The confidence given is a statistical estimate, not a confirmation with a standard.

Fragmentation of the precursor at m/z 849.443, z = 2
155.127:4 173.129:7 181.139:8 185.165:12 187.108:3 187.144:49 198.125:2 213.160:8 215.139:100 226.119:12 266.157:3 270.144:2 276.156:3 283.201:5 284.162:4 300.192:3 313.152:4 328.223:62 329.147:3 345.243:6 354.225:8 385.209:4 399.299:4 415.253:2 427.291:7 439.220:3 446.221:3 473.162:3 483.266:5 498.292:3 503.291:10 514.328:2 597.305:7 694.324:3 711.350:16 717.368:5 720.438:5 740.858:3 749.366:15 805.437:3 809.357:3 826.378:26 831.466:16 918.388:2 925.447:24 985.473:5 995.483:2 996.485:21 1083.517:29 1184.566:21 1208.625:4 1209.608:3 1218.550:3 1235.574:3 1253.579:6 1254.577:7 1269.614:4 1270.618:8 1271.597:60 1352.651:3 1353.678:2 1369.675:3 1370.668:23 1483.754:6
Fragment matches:
* 155.127 = y1
* 185.165 = internal-LV-CO
* 187.108 = internal-VS
* 187.144 = a2
* 213.160 = internal-LV
* 215.139 = b2
* 266.157 = y2-NH3
* 300.192 = internal-LVS
* 328.223 = b3
* 329.147 = internal-VDN
* 354.225 = y3
* 399.299 = a4
* 427.291 = b4
* 473.162 = internal-DNNE
* 483.266 = y4
* 514.328 = b5
* 597.305 = y5
* 694.324 = y6-NH3
* 711.350 = y6
* 809.357 = y7-NH3
* 826.378 = y7
* 925.447 = y8
* 996.485 = y9
* 1083.517 = y10
* 1184.566 = y11
* 1253.579 = y12-H2O
* 1254.577 = y12-NH3
* 1271.597 = y12
* 1352.651 = y13-H2O
* 1370.668 = y13
* 1483.754 = y14
Candidate: TLLVSTSAVDNNEAQK[Label:13C(6)15N(2)] (confident)
Elemental formula: C64[13C]6H120N18[15N]2O28
Calculated monoisotopic mass: 1696.8723 Da
Explained intensity: 76%
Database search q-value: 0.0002
Protein match: RNA-binding protein 26 (RBM26, Q5T8P6)
Position in protein: 710-725
Protein's organism: Homo sapiens
Precursor neutral mass: 1696.871 Da
Stretches of unproven order: T1-L2, A14-Q15

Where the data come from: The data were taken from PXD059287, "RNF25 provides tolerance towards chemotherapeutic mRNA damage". The sample analysed here came from Homo sapiens. Sample conditions: strain: HAP1; material: cells; dose: 5 µM; time: 4 hours; extract: diGly (ubiquitin remnant) peptide enrichment. enzyme=trypsin. Spectra from Q Exactive Plus, fragmentation method HCD.